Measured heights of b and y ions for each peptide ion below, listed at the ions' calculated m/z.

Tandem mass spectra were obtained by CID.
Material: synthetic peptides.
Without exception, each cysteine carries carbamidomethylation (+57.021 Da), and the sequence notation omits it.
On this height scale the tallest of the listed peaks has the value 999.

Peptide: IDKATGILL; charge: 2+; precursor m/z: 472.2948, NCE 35
229.12	180	b2
245.19	569	y2
350.21	50	b7++
357.21	60	b3
358.27	30	y3
406.75	579	b8++
415.29	130	y4
428.25	80	b4
516.34	70	y5
529.30	200	b5
586.32	50	b6
587.38	60	y6
699.40	999	b7
715.47	370	y7
812.49	739	b8
830.50	140	y8

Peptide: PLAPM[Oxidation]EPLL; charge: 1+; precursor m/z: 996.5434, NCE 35
342.24	40	y3
471.28	60	y4
526.27	20	b5
618.32	10	y5
655.31	360	b6
715.37	999	y6
752.36	20	b7
786.41	360	y7
865.45	220	b8

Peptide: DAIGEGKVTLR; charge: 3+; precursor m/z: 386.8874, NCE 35
187.07	210	b2
300.16	60	b3
337.22	40	y6++
430.25	619	y8++
486.22	899	b5
486.80	999	y9++

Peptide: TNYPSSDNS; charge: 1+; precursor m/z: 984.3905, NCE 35
379.16	10	b3
422.15	20	y4
563.25	20	b5
606.24	999	y6
650.28	30	b6
765.30	90	b7
769.30	490	y7
879.35	90	b8

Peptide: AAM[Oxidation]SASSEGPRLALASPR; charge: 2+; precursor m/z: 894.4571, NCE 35
272.17	30	y2
359.20	110	y3
430.24	50	y4
448.19	30	b5
490.80	50	y9++
519.31	999	y10++
535.22	10	b6
543.32	50	y5
583.84	110	y11++
587.78	20	b12++
614.36	120	y6
623.30	10	b13++
627.35	70	y12++
670.87	50	y13++
679.84	30	b14++
706.39	120	y14++
715.36	30	b15++
727.45	150	y7
749.90	100	y15++
751.29	100	b8
758.87	30	b16++
807.40	20	b17++
808.31	20	b9
823.42	30	y16++
858.94	30	y17++
883.55	10	y8
905.37	10	b10
980.60	30	y9
1037.62	350	y10
1061.47	40	b11
1174.55	30	b12
1245.59	20	b13
1253.70	20	y12
1358.67	30	b14
1429.71	80	b15
1498.80	20	y15
1516.74	80	b16
1613.80	20	b17

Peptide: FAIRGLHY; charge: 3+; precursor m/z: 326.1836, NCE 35
182.08	70	y1
219.11	130	b2
244.65	20	b4++
319.14	20	y2
379.72	999	y6++
398.23	150	b7++
415.24	979	y7++
432.22	20	y3

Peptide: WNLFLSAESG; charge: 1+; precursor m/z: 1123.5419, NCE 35
414.21	60	b3
450.18	10	y5
561.28	70	b4
563.27	150	y6
674.37	390	b5
710.34	160	y7
761.40	170	b6
823.42	150	y8
832.44	400	b7
961.48	999	b8
1048.51	829	b9

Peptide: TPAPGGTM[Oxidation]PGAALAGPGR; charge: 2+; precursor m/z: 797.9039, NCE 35
270.14	20	b3
329.19	10	y3
386.21	60	y4
457.25	50	y5
570.34	50	y6
582.29	10	b7
641.37	60	y7
663.34	999	y15++
698.85	400	y16++
712.41	20	y8
729.32	50	b8
747.38	60	y17++
769.43	10	y9
866.48	280	y10
1013.52	50	y11
1025.47	10	b12
1114.57	20	y12
1138.56	10	b13
1171.59	30	y13
1209.59	30	b14
1228.61	30	y14
1325.66	90	y15
1396.70	30	y16

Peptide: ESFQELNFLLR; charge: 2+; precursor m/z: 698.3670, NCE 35
288.20	320	y2
364.15	30	b3
388.24	30	y6++
401.29	400	y3
452.77	20	y7++
492.21	60	b4
516.80	80	y8++
548.36	519	y4
590.33	500	y9++
621.25	110	b5
633.85	90	y10++
662.40	999	y5
734.34	120	b6
775.48	729	y6
848.38	70	b7
904.53	639	y7
995.45	60	b8
1032.58	230	y8
1108.53	140	b9
1179.65	30	y9
1221.61	140	b10